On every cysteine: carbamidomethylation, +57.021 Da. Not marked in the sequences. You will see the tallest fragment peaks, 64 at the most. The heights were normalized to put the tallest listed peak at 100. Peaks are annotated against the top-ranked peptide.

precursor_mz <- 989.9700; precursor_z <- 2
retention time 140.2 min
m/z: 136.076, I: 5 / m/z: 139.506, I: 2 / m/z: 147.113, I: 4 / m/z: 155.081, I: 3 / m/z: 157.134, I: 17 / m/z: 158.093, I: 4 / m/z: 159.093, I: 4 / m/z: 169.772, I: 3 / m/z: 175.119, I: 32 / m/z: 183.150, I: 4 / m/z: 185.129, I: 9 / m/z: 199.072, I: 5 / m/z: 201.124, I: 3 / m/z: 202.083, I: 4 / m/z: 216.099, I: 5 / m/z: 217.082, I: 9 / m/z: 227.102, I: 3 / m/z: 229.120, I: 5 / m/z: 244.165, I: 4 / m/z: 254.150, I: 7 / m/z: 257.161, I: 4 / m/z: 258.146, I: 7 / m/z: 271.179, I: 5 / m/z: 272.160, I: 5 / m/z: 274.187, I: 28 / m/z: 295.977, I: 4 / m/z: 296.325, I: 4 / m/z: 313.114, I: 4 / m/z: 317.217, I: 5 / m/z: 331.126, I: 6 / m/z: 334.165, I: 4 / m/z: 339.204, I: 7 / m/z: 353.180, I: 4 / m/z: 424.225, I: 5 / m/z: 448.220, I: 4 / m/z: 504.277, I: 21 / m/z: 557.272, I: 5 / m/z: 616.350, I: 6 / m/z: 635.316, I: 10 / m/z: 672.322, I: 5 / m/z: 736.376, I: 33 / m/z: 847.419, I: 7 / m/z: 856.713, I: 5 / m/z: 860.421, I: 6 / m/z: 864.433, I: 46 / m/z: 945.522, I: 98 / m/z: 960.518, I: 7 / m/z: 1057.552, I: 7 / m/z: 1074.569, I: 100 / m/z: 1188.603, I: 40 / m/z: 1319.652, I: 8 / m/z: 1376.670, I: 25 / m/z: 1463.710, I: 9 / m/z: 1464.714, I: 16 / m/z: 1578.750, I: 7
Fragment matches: 1074.57 [y9], 864.43 [y7], 1188.60 [y10], 736.38 [y6], 175.12 [y1], 274.19 [y2], 1376.67 [y12], 504.28 [y4], 157.13 [a2], 635.32 [y5], 185.13 [b2], 1463.71 [y13], 217.08 [internal-SE], 1319.65 [y11], 254.15 [b3-H2O], 1578.75 [y14], 339.20 [internal-PIQ], 1057.55 [y9-NH3], 199.07 [internal-SE-H2O], 272.16 [b3], 229.12 [internal-EV], 244.17 [a3], 158.09 [y1-NH3], 257.16 [y2-NH3], 201.12 [internal-LS]
Interpretation: ALSEN(deam)SGMNPIQTMTEVR
How sure: 90%
Could also be: ALSENSGMNPIQTMTEVR selected as M+1 5%
Deamidation and a 13C precursor both add about 1 Da.
Modifications: deamidation on N5
Calculated mass: 1977.9136 Da
Mass error: +6.0 ppm
Bonds covered: 14 of 17
Source protein: T-complex protein 1 subunit epsilon (CCT5, P48643)
Taxon: Homo sapiens
Neutral mass: 1977.925 Da
Residues whose order the peaks leave open: A1-L2, P10-I11, T15-E16

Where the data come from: Derived from Homo sapiens. Experimental condition: material: colon mucosa biopsy (sigmoid); clinical group: ulcerative colitis (non-inflamed tissue); method: nanoLC C18, Q Exactive Plus, positive DDA, label-free. Fragmented by HCD.